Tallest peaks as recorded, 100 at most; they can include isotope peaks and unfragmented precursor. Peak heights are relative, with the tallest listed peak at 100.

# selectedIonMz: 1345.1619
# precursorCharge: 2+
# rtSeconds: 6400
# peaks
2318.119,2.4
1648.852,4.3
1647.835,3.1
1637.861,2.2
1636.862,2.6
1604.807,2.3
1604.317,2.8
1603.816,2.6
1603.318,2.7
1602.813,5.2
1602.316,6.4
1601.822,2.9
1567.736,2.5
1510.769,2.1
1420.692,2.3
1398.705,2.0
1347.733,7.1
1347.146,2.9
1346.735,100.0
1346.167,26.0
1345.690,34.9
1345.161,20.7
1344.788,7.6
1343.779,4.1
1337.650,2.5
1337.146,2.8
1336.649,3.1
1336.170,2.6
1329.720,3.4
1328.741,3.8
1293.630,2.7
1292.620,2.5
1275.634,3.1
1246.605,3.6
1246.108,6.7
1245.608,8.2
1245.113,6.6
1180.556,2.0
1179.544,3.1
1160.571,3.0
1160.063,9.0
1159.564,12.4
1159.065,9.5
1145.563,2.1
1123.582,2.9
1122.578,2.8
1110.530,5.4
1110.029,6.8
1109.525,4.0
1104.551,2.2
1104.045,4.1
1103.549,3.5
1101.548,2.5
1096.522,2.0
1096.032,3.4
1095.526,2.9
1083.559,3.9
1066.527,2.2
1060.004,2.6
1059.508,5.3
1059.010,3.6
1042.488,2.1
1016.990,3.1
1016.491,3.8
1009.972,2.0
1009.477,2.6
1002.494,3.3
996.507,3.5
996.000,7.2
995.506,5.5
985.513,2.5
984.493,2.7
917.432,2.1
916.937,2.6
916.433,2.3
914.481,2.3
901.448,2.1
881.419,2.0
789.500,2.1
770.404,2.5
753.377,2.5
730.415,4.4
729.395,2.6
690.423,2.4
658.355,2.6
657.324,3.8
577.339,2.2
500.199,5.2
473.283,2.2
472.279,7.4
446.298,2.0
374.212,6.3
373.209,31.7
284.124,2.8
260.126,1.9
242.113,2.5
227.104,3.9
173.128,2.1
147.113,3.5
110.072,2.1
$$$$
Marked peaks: 373.209 [y3] | 1345.161 [prec++] | 1159.564 [b21++ iso1] | 1159.065 [b21++] | 1160.063 [b21++ iso2] | 1245.608 [y22++ iso1] | 472.279 [y4] | 996.000 [y17++ iso1] | 1110.029 [b20++ iso1] | 1246.108 [y22++ iso2] | 1245.113 [y22++] | 374.212 [y3 iso1] | 995.506 [y17++] | 1110.530 [b20++ iso2] | 500.199 [internal PADTD] | 1648.852 [y14 iso1] | 1104.045 [y19++ iso1] | 1109.525 [b20++] | 227.104 [internal PE] | 1016.491 [b19++] | 1246.605 [y22++ iso3] | 1103.549 [y19++] | 996.507 [y17++ iso2] | 147.113 [y1] | 1336.649 [prec-NH3++] | 1647.835 [y14] | 1179.544 [b11] | 1016.990 [b19++ iso1] | 1160.571 [b21++ iso3] | 1123.582 [y10 iso1] | 284.124 [internal PAD] | 1122.578 [y10] | 1337.146 [prec-NH3++ iso1] | 1293.630 [b12 iso1] | 729.395 [y6] | 1336.170 [prec-H2O++] | 658.355 [y5] | 1567.736 [b14] | 985.513 [y9] | 1337.650 [prec-NH3++ iso2] | 1292.620 [b12] | 914.481 [y8] | 1420.692 [b13] | 1104.551 [y19++ iso2] | 473.283 [y4 iso1] | 1510.769 [y13] | 110.072 [Imm-H] | 1042.488 [b10] | 173.128 [a2] | 1180.556 [b11 iso1]
First choice: SLPADTDGWVHLQFHAGQAWVPEK (prob. 99%)
PTMs: none
Elemental formula: C124H177N33O35
Protein: Developmental pluripotency-associated protein 4 (DPPA4, Q7L190)
Position in protein: 237-260
Species: Homo sapiens
Neutral mass: 2688.309 Da

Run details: Taxonomy: Homo sapiens. Sample conditions: material: cultured cells; method: SILAC triplex (light, medium, heavy), Q Exactive HCD DDA; mixed cell types: embryonic stem cells, embryonic stem cell-derived MSC, bone marrow-derived MSC; extract: chromatin-bound protein fraction; fraction: 4. Enzyme: trypsin. The method of fragmentation was HCD.